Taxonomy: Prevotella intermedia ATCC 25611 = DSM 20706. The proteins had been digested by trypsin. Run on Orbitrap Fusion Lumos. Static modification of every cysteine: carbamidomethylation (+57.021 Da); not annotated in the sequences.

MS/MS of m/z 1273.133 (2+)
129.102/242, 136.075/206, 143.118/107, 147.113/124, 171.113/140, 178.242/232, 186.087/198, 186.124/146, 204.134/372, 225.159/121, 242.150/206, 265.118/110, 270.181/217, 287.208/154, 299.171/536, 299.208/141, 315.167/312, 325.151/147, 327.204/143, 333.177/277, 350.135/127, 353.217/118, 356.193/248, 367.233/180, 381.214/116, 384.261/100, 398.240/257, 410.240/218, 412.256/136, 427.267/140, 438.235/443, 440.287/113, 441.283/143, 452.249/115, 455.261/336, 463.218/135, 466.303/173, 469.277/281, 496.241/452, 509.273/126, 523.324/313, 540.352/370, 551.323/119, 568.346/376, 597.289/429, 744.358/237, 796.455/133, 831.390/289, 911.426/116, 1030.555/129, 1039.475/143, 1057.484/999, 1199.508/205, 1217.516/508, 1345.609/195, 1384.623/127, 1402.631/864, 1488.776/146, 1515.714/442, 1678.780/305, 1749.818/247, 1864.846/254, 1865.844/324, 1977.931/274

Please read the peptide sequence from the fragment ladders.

Precursor (2+) at m/z 1273.133: neutral mass 2544.251 Da.

y ions in order from the C-terminus, measured from water plus a proton (19.018):
y1 147.113: +128.095 = K
y2 204.134: +57.021 = G
y3 333.177: +129.043 = E
y4 496.241: +163.064 = Y
y5 597.289: +101.048 = T
y6 744.358: +147.069 = F
y7 831.390: +87.032 = S
y9 1057.484: +226.094 = a mass that would fit E + P
y10 1217.516: +160.032 = C(+57.02)
y11 1345.609: +128.093 = K
y12 1402.631: +57.022 = G
y13 1515.714: +113.083 = L/I
y14 1678.780: +163.066 = Y
y15 1749.818: +71.038 = A
y16 1864.846: +115.028 = D
y17 1977.931: +113.085 = L/I
Intact peptide (MH+) less the final y ion: 567.33 = residues left unassigned

b series read N-terminus first; origin at a proton (1.007):
b 270.181: +269.174 = a mass that would fit L/I + R
b 398.240: +128.059 = Q
b 455.261: +57.021 = G
b 568.346: +113.085 = L/I
b 796.455: +228.109 = a mass that would fit D + L/I, or E + V, or M + P
b 1030.555: +234.100 = a mass that would fit A + Y, or F + S, or H + P
b 1488.776: +458.221 = residues left unassigned

So far the sequence reads [gap 269.174]QGLLDAYLGKC[gap 226.094]SFTYEGK, with masses in place of the unread parts. Read L as L or I.

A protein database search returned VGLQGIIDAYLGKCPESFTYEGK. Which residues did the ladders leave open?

VGL weighs 269.174, for the gap of 269.174.
PE weighs 226.095, for the gap of 226.094.
Its calculated mass is 2544.257 Da, and the precursor gives 2544.251.

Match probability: 99%
Fragment matches: 129.102: a2, 136.075: imm Y, 143.118: int(GL-CO), 147.113: y1, 171.113: int(GL), 186.087: int(QG), 186.124: y2-H2O, 204.134: y2, 242.150: int(LQ), 265.118: int(TY), 270.181: b3, 299.171: int(GLQ), 299.208: int(LGK), 315.167: y3-H2O, 333.177: y3, 350.135: int(DAY), 356.193: int(GLQG), 381.214: b4-NH3, 398.240: b4, 412.256: int(LQGI), 427.267: a5, 438.235: b5-NH3, 455.261: b5, 463.218: int(IDAY), 496.241: y4, 540.352: a6, 551.323: b6-NH3, 568.346: b6, 597.289: y5, 744.358: y6, 796.455: b8, 831.390: y7, 1030.555: b10, 1039.475: y9-H2O, 1057.484: y9, 1199.508: y10-H2O, 1217.516: y10, 1345.609: y11, 1384.623: y12-H2O, 1402.631: y12, 1488.776: b14, 1515.714: y13, 1678.780: y14, 1749.818: y15, 1864.846: y16, 1865.844: y16 13C, 1977.931: y17